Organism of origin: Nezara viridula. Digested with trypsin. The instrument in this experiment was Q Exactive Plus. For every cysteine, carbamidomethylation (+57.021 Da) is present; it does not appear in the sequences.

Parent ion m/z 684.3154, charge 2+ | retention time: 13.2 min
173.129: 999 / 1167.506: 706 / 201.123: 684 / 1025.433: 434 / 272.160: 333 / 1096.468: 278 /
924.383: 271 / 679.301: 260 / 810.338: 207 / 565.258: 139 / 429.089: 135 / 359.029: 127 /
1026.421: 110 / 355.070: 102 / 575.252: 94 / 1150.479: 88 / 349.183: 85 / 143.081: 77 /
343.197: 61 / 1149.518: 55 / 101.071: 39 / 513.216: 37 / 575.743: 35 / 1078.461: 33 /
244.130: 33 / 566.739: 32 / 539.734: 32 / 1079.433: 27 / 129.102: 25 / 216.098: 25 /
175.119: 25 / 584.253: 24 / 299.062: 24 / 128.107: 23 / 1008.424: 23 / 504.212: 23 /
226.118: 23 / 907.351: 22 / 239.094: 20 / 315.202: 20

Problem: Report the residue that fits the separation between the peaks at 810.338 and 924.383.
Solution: Measured gap 114.045 versus residue mass 114.043: a match to asparagine (N).

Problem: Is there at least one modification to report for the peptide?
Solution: Modifications to report: none.

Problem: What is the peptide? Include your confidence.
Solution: TVAATNMNSESSR
Est. probability: 99%

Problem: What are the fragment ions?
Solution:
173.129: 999 [a2] / 1167.506: 706 [y11] / 201.123: 684 [b2] / 1025.433: 434 [y9] / 272.160: 333 [b3] / 1096.468: 278 [y10] /
924.383: 271 [y8] / 679.301: 260 [y6] / 810.338: 207 [y7] / 565.258: 139 [y5] / 429.089: 135 [unknown] / 359.029: 127 [unknown] /
1026.421: 110 [unknown] / 355.070: 102 [unknown] / 575.252: 94 [y11-H2O 2+] / 1150.479: 88 [y11-NH3] / 349.183: 85 [y3] / 143.081: 77 [internal AA] /
343.197: 61 [b4] / 1149.518: 55 [unknown] / 101.071: 39 [unknown] / 513.216: 37 [y9 2+] / 575.743: 35 [y11-NH3 2+] / 1078.461: 33 [y10-H2O] /
244.130: 33 [internal AAT] / 566.739: 32 [unknown] / 539.734: 32 [y10-H2O 2+] / 1079.433: 27 [y10-NH3] / 129.102: 25 [unknown] / 216.098: 25 [internal TN] /
175.119: 25 [y1] / 584.253: 24 [y11 2+] / 299.062: 24 [unknown] / 128.107: 23 [unknown] / 1008.424: 23 [unknown] / 504.212: 23 [y9-H2O 2+] /
226.118: 23 [internal AAT-H2O] / 907.351: 22 [y8-NH3] / 239.094: 20 [unknown] / 315.202: 20 [a4]

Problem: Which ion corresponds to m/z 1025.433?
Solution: Identity of m/z 1025.433: y9 - the last 9 residues (TNMNSESSR), charge 1+.

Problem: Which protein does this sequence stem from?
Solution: Kinesin-like protein KIF13A (NEZAVI_LOCUS15432, A0A9P0HU74), residues 206 to 218.